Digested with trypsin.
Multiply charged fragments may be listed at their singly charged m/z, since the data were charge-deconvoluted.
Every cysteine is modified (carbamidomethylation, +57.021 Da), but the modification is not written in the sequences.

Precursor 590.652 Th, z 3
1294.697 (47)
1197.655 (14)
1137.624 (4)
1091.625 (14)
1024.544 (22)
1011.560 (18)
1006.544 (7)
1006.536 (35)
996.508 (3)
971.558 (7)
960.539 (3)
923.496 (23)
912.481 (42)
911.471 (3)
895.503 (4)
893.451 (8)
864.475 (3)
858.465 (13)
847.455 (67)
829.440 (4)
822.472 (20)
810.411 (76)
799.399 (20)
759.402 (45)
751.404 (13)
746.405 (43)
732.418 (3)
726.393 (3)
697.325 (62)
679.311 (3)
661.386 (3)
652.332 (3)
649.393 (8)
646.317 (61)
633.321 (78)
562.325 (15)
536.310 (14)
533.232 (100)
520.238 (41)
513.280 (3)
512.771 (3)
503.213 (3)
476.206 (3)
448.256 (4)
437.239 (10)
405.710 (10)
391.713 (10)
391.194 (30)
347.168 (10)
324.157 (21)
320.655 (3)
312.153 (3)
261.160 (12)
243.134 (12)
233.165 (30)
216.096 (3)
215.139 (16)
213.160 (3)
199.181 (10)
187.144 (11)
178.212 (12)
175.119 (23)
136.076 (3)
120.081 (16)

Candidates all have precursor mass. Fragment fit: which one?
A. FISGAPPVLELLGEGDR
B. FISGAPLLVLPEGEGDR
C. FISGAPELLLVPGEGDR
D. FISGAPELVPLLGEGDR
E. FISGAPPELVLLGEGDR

FISGAPPELVLLGEGDR, listed as E.

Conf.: almost certain
Identified fragments: 120.081 F immonium; 175.119 y1; 213.160 LV internal; 215.139 EL-CO internal; 216.096 SGA internal; 233.165 a2; 243.134 EL internal; 261.160 b2; 324.157 PPE internal; 347.168 y3; 437.239 PPEL internal; 476.206 y4; 533.232 y5; 536.310 PPELV internal; 646.317 y6; 649.393 PPELVL internal; 746.405 y15-H2O 2+; 759.402 y7; 799.399 b8; 858.465 y8; 912.481 b9; 971.558 y9; 1011.560 b10; 1197.655 y11; 1294.697 y12
Likely also present: GPVRDGDILTLLESER (3+), giving 391.194 y3; 520.238 y4; 633.321 y5; 697.325 b7; 810.411 b8; 847.455 y7; 923.496 b9; 960.539 y8; 1024.544 b10; 1137.624 b11